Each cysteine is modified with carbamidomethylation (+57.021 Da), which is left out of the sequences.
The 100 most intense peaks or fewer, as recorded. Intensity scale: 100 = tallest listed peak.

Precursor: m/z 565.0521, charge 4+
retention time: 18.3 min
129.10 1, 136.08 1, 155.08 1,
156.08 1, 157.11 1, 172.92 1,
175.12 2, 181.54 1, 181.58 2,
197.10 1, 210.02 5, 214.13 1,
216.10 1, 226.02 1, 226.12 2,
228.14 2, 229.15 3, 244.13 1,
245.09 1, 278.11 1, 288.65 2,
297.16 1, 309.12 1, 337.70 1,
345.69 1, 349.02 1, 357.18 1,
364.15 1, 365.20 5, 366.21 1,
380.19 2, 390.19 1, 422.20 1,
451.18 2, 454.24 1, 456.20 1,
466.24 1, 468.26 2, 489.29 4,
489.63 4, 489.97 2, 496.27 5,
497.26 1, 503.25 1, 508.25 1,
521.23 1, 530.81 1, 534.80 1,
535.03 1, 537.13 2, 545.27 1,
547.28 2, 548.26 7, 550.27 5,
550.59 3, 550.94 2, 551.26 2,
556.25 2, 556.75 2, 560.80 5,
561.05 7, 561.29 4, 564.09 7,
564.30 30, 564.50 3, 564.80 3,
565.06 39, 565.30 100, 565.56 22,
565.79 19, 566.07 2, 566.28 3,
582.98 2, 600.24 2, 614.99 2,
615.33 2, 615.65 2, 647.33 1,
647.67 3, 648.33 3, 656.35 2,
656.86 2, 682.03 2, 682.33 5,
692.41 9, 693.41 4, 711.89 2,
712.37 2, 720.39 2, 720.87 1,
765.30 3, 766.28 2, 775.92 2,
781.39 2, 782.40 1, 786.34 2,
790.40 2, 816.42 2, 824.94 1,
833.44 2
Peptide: GRPQGPPQQGGHPRPPRGRPQ
Confidence: 90%
Calculated monoisotopic mass: 2256.1849 Da
Matched intensity: 19%
Backbone bonds with an ion: 8 of 20
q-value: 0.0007
Protein: Salivary acidic proline-rich phosphoprotein 1/2 (PRH1, P02810)
Protein positions: 106-126
Taxon: Homo sapiens
Precursor neutral mass: 2256.179 Da
Assignments:
197.10 → b2-NH3
214.13 → b2
226.12 → y2-H2O
244.13 → y2
288.65 → b6-NH3++
297.16 → b6++
345.69 → b7++
496.27 → b5
530.81 → y9++
560.80 → precursor-NH3++++
561.05 → precursor-NH3++++ M+1
565.06 → precursor++++
656.35 → y12++
656.86 → y12++ M+1
682.03 → y19+++
711.89 → y13-NH3++
720.39 → y13++
775.92 → y14-NH3++

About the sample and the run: Derived from Homo sapiens. Experimental condition: material: tear fluid; extract: endogenous peptides (10 kDa filtrate). The peptides were measured without protease digestion. The peptide ions were fragmented by HCD; the mass spectrometer was Orbitrap Eclipse.